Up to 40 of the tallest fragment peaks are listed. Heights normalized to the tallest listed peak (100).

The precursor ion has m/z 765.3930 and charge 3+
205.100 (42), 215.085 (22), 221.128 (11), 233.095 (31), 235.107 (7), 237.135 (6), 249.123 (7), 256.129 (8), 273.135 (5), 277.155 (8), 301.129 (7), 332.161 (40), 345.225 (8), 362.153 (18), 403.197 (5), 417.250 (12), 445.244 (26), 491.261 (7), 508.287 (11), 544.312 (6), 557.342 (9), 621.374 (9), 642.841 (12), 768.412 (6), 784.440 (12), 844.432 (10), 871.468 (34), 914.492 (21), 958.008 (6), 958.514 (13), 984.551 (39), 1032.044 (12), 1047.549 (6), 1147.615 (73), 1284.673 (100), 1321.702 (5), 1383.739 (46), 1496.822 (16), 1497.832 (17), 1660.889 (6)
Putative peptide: MTFSPAYLVHYLSYIYGLR 0.99
Molecular formula: C111H160N24O27S
Calculated mass: 2293.1605 Da
Precursor error: -1.5 ppm
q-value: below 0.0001
Observed mass: 2293.157 Da
Assignments:
205.100 42 a2
215.085 22 b2-H2O
221.128 11 internal TF-CO
233.095 31 b2
235.107 7 internal FS
237.135 6 internal VH
249.123 7 internal TF
256.129 8 internal SPA
273.135 5 internal HY-CO
277.155 8 internal YL
301.129 7 internal HY
332.161 40 internal FSP
345.225 8 y3
362.153 18 b3-H2O
403.197 5 internal FSPA
417.250 12 ?
445.244 26 internal PAYL
491.261 7 y4-NH3
508.287 11 y4
544.312 6 internal PAYLV
557.342 9 ?
621.374 9 y5
642.841 12 y10++
768.412 6 ?
784.440 12 y6
844.432 10 ?
871.468 34 y7
914.492 21 y15++
958.008 6 y16++
958.514 13 y16++ isotope
984.551 39 y8
1032.044 12 ?
1047.549 6 ?
1147.615 73 y9
1284.673 100 y10
1321.702 5 ?
1383.739 46 y11
1496.822 16 y12
1497.832 17 y12 isotope
1660.889 6 ?

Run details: Sample species: Chlorobaculum tepidum TLS. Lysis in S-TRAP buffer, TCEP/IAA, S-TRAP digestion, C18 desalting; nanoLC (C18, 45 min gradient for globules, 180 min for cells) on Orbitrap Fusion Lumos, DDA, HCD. Conditions of this sample: material: whole cell lysate; time: 40 hours post incubation. The peptides result from digestion with trypsin. Precursor fragmentation: HCD.